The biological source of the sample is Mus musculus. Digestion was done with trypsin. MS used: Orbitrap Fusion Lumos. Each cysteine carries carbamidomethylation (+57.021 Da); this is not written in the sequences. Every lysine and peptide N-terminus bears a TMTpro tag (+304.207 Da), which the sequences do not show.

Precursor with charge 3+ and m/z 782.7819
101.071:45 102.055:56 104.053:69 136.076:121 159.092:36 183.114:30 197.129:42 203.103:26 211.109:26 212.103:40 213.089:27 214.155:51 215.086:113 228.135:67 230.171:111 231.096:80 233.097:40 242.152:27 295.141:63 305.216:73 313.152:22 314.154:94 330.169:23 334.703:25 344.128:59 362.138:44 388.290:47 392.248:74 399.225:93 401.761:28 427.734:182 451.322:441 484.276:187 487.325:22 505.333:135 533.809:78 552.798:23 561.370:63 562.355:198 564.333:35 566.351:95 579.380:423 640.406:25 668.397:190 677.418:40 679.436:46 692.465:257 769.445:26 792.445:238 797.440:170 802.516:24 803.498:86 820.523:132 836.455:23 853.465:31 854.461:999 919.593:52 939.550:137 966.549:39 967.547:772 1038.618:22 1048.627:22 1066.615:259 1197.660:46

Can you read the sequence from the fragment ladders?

The precursor, m/z 782.7819 with charge state 3+, has neutral mass 2345.324 Da.

y series from the C-terminal end, starting value H2O + H+ (19.018):
y1 451.322: +432.304 = K(+304.21)
y2 579.380: +128.058 = Q
y3 692.465: +113.085 = L/I
y4 820.523: +128.058 = Q
y5 919.593: +99.070 = V
y6 1048.627: +129.034 = E
How far from the last y ion to MH+? 1297.70 = a gap, not read here

b series, N-terminal residue first, counted from a proton (1.007):
b1 392.248: +391.241 = S with the terminal +304.21
b2 505.333: +113.085 = L/I
b3 668.397: +163.064 = Y
b4 797.440: +129.043 = E
b5 854.461: +57.021 = G
b6 967.547: +113.086 = L/I
b7 1066.615: +99.068 = V
b8 1197.660: +131.045 = M

The complement of y 1048.627 lies 101.05 from b 1197.660: T

This spectrum was matched to SLYEGLVMTEVQIQK, which has a computed mass of 2345.316 Da. The ladders do not distinguish L from I.

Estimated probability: 99%
Ion assignments:
451.32  y1
579.38  y2
692.47  y3
820.52  y4
919.59  y5
1048.63  y6
392.25  b1
505.33  b2
668.40  b3
797.44  b4
854.46  b5
967.55  b6
1066.62  b7
1197.66  b8
561.37  y2-H2O
562.36  y2-NH3
802.52  y4-H2O
803.50  y4-NH3
487.33  b2-H2O
836.46  b5-H2O
640.41  a3
769.45  a4
939.55  a6
1038.62  a7
203.10  int. TE-CO
213.09  int. TE-H2O
214.16  int. QI-CO
215.09  int. MT-H2O
228.14  int. VQ
231.10  int. TE
233.10  int. MT
242.15  int. QI
330.17  int. TEV
344.13  int. MTE-H2O
362.14  int. MTE
399.23  int. EGLV
101.07  imm Q
102.06  imm E
104.05  imm M
136.08  imm Y
305.22  cleaved tag